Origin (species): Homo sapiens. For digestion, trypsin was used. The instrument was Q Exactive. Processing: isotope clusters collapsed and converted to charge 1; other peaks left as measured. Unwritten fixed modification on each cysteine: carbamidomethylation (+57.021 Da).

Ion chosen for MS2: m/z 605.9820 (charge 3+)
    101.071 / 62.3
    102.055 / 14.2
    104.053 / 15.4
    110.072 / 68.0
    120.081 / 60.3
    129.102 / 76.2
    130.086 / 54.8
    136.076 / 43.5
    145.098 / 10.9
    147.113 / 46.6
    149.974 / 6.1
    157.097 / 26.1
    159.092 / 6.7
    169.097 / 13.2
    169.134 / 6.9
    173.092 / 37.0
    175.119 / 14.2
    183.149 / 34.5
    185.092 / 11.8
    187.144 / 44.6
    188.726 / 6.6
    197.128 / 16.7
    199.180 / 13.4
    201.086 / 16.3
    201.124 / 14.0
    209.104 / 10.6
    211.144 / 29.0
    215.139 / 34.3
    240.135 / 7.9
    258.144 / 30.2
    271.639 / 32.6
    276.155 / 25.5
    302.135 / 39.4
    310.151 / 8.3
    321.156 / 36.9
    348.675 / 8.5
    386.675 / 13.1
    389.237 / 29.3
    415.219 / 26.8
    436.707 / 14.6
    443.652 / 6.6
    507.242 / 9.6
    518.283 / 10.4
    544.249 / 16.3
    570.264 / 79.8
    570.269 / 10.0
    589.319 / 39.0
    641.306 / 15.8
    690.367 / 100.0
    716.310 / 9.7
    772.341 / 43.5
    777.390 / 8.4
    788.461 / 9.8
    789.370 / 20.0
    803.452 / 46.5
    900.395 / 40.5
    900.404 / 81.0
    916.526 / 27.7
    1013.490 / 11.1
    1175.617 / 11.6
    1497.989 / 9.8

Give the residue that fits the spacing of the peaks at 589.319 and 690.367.
That is a gap of 101.048, so it matches threonine (T) (residue mass 101.048).

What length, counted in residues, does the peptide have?
It has 16 residues.

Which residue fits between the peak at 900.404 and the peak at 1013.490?
The distance between the peaks is 113.086, which fits the residue mass of leucine or isoleucine (L/I), 113.084.

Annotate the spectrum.
y1 +K at 147.11, y2 +E at 276.16, y3 +I at 389.24, y4 +E at 518.28, y5 +A at 589.32, y6 +T at 690.37, y7 +L at 803.45, y8 +L at 916.53, y10 +MQ at 1175.62, b2 +PS at 185.09, b5 +FTH at 570.27, b6 +A at 641.31, b6^2 at 321.16, b7 +M at 772.34, b7^2 at 386.68, b8 +Q at 900.40, b9 +L at 1013.49, b9^2 at 507.24, y1-H2O at 129.10, y1-NH3 at 130.09, y2-H2O at 258.14, a2 at 157.10, int. TA-CO at 145.10, int. TA at 173.09, int. LT-CO at 187.14, int. LT-H2O at 197.13, int. AE at 201.09, int. HA at 209.10, int. LT at 215.14, int. TAE at 302.14, int. THA at 310.15, int. LTAE at 415.22, imm(Q) at 101.07, imm(E) at 102.06, imm(M) at 104.05, imm(H) at 110.07, imm(F) at 120.08

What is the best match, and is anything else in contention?
PSFTHAMQLLTAEIEK - 99%

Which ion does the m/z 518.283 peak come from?
Peak m/z 518.283 -> y4: the last 4 residues (EIEK), charge 1+.

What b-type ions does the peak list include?
b2, b5, b6, b7, b8 and b9.

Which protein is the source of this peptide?
KH domain-containing, RNA-binding, signal transduction-associated protein 1 (KHDRBS1, Q07666), residues 116 to 131.